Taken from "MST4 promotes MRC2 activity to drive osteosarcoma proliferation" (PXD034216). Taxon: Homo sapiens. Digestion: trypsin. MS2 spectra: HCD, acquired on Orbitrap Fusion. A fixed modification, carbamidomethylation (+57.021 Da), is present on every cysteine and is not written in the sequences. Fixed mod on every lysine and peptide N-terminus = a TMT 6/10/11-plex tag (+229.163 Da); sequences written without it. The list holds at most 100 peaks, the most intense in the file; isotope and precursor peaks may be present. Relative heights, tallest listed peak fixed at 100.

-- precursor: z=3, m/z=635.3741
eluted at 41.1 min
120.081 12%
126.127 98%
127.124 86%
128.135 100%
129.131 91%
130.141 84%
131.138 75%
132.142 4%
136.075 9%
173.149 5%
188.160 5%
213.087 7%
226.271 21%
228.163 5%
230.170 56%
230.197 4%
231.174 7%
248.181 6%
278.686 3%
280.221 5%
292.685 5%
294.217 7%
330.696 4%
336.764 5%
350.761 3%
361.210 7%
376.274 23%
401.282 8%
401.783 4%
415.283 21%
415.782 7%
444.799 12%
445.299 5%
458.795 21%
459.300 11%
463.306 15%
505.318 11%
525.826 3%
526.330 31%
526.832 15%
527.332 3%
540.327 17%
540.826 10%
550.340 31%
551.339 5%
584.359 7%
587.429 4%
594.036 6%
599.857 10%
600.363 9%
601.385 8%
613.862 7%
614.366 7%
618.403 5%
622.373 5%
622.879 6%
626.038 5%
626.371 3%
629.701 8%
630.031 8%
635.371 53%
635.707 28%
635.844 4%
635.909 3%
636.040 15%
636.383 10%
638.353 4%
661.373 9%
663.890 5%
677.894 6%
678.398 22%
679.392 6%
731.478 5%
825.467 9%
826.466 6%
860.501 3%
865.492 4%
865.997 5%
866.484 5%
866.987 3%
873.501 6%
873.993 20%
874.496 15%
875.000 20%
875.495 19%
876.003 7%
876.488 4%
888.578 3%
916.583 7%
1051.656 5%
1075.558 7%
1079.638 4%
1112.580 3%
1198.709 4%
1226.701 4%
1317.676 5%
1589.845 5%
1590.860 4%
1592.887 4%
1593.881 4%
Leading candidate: KLESYFQSSK
ID confidence: almost certain
PTMs: only the fixed ones | Error: -1.0 ppm | Bond coverage: 9 of 9 | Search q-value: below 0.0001 | Protein: E3 ubiquitin-protein ligase DTX3L (DTX3L, Q8TDB6) | Organism: Homo sapiens | Precursor neutral mass: 1903.100 Da | Stretches of unproven order: none
Fragment ions: 120.081 imm F, 126.127 reporter, 127.124 reporter, 128.135 reporter, 129.131 reporter, 130.141 reporter, 131.138 reporter, 132.142 reporter M+1, 136.075 imm Y, 230.170 tag ion, 231.174 tag ion M+1, 294.217 b1++, 330.696 y4-H2O++, 350.761 b2++, 376.274 y1, 415.283 b3++, 415.782 b3++ M+1, 445.299 y2-H2O, 458.795 b4++, 459.300 b4++ M+1, 463.306 y2, 540.327 b5++, 540.826 b5++ M+1, 550.340 y3, 551.339 y3 M+1, 587.429 b1, 613.862 b6++, 614.366 b6++ M+1, 629.701 precursor-NH3+++, 630.031 precursor-NH3+++ M+1, 635.371 precursor+++, 635.707 precursor+++ M+1, 636.040 precursor+++ M+2, 661.373 y4-NH3, 677.894 b7++, 678.398 y4, 825.467 y5, 826.466 y5 M+1, 916.583 b4, 1051.656 a5, 1075.558 y7, 1079.638 b5, 1226.701 b6, 1317.676 y9